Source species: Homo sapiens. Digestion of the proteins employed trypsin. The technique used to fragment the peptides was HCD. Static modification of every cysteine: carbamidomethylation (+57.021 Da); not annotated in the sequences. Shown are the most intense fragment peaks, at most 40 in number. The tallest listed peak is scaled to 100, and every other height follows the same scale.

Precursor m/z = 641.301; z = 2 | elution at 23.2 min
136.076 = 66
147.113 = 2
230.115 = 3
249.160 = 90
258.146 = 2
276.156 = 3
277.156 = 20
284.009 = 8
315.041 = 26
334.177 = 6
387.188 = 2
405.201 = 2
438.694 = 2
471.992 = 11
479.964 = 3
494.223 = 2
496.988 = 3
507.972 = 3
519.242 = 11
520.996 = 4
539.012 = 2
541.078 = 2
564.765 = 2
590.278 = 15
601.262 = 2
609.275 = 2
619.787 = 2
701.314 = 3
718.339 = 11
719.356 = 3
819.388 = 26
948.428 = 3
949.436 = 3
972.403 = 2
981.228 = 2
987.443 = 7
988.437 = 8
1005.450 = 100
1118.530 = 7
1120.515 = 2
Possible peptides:
1. YLGETQANQ(deam)EK: 90%
2. YLGETQAN(deam)QEK: 10%
Same sequence; the site is what is uncertain.
Modifications: deamidation on Q9; Elemental formula: C54H84N14O22; Share of listed intensity explained: 83%; From protein: Monoacylglycerol lipase ABHD2 (ABHD2, P08910); Organism: Homo sapiens; Measured neutral mass: 1280.587 Da
Peak identities under the best match:
136.076 = 66 <imm Y>
147.113 = 2 <y1>
230.115 = 3 <internal-TQ>
249.160 = 90 <a2>
258.146 = 2 <y2-H2O>
276.156 = 3 <y2>
277.156 = 20 <b2>
284.009 = 8 <?>
315.041 = 26 <?>
334.177 = 6 <b3>
387.188 = 2 <y3-H2O>
405.201 = 2 <y3>
438.694 = 2 <?>
471.992 = 11 <?>
479.964 = 3 <?>
494.223 = 2 <y9-H2O 2+>
496.988 = 3 <?>
507.972 = 3 <?>
519.242 = 11 <y4>
520.996 = 4 <?>
539.012 = 2 <?>
541.078 = 2 <?>
564.765 = 2 <?>
590.278 = 15 <y5>
601.262 = 2 <?>
609.275 = 2 <?>
619.787 = 2 <?>
701.314 = 3 <y6-NH3>
718.339 = 11 <y6>
719.356 = 3 <?>
819.388 = 26 <y7>
948.428 = 3 <y8>
949.436 = 3 <y8 13C>
972.403 = 2 <?>
981.228 = 2 <?>
987.443 = 7 <y9-H2O>
988.437 = 8 <b9-H2O>
1005.450 = 100 <y9>
1118.530 = 7 <y10>
1120.515 = 2 <?>